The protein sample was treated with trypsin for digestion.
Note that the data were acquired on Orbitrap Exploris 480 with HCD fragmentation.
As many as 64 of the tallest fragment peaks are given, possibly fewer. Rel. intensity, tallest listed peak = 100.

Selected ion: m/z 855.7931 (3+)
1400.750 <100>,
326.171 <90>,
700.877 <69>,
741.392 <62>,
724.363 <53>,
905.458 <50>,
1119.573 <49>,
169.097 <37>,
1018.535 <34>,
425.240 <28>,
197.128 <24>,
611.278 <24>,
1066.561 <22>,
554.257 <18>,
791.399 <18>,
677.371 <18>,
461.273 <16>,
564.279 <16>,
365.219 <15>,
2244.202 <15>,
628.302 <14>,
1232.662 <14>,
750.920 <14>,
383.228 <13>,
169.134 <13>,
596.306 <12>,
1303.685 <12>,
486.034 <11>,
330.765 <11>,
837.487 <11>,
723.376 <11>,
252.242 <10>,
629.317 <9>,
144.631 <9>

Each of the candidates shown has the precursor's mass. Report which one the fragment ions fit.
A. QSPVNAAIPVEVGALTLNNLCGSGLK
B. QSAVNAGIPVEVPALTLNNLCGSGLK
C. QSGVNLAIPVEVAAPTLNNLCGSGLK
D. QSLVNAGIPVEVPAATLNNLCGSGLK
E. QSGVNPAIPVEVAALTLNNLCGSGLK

B fits best. b and y ions matched in the spectrum: 9 for A, 14 for B, 7 for C, 7 for D and 9 for E.

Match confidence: 0.99
Peak assignments: 461.273 y5+, 564.279 y6+, 677.371 y7+, 791.399 y8+, 905.458 y9+, 1018.535 y10+, 1119.573 y11+, 1232.662 y12+, 1303.685 y13+, 1400.750 y14+, 700.877 y14++, 628.302 b7+, 741.392 b8+, 1066.561 b11+, 554.257 b6-NH3+, 611.278 b7-NH3+, 723.376 b8-H2O+, 724.363 b8-NH3+, 169.097 internal PA, 169.134 internal PV-CO, 197.128 internal PV, 326.171 internal PVE, 383.228 internal PALT, 425.240 internal PVEV